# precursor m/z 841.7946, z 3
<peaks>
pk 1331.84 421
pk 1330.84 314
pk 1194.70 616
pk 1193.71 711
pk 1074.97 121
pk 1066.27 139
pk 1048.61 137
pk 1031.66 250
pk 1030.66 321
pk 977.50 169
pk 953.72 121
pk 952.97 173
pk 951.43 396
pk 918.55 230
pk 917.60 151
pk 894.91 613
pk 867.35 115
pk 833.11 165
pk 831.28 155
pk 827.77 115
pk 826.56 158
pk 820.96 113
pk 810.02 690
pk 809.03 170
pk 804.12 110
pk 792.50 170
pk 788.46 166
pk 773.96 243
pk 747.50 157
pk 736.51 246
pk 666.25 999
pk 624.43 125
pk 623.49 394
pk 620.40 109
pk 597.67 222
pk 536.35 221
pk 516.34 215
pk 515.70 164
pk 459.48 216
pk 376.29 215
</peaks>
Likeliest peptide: [+229.1629]-YDAPGIALYPGQAQLLSC[+57.0215]K[+229.1629] [99%]
Elemental formula: C109[13C]8H185N25[15N]2O32S
Calculated monoisotopic mass: 2522.3609 Da
Precursor error: +0.4 ppm
Explained intensity: 65%
Bonds covered: 10 of 18
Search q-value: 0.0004
Taxon: Homo sapiens
Measured neutral mass: 2522.362 Da
Order not shown by the fragments: D2-A7, P10-Q12, Q14-L15
Identified fragments:
<peaks>
pk 1331.84 421 ?
pk 1330.84 314 y10
pk 1194.70 616 b9 iso1
pk 1193.71 711 b9
pk 1074.97 121 b18^2+
pk 1066.27 139 y18^2+
pk 1048.61 137 y7
pk 1031.66 250 ?
pk 1030.66 321 b8
pk 977.50 169 y6
pk 953.72 121 ?
pk 952.97 173 ?
pk 951.43 396 b16^2+
pk 918.55 230 ?
pk 917.60 151 b7
pk 894.91 613 b15^2+
pk 867.35 115 ?
pk 833.11 165 ?
pk 831.28 155 ?
pk 827.77 115 ?
pk 826.56 158 ?
pk 820.96 113 ?
pk 810.02 690 ?
pk 809.03 170 ?
pk 804.12 110 y12^2+
pk 792.50 170 ?
pk 788.46 166 ?
pk 773.96 243 b13^2+
pk 747.50 157 y11^2+
pk 736.51 246 y4
pk 666.25 999 y10^2+
pk 624.43 125 y3 iso1
pk 623.49 394 y3
pk 620.40 109 ?
pk 597.67 222 b9^2+
pk 536.35 221 y2
pk 516.34 215 ?
pk 515.70 164 ?
pk 459.48 216 b7^2+
pk 376.29 215 y1
</peaks>

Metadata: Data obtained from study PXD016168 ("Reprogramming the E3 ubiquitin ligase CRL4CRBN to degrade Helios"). Organism of origin: Homo sapiens. Conditions of this sample: run type: fraction series; strain: Jurkat; material: cells; health: T-cell acute lymphoblastic leukemia cell line; time: 4 hours; tmt channels: vehicle (DMSO) x3, ALV1 1 µM, ALV2 1 µM; fraction: 16. Proteolysis: trypsin. Mass spectrometer: Orbitrap Fusion Lumos. Fragmentation method: CID. The fragment scans are low resolution (about ±0.5 m/z).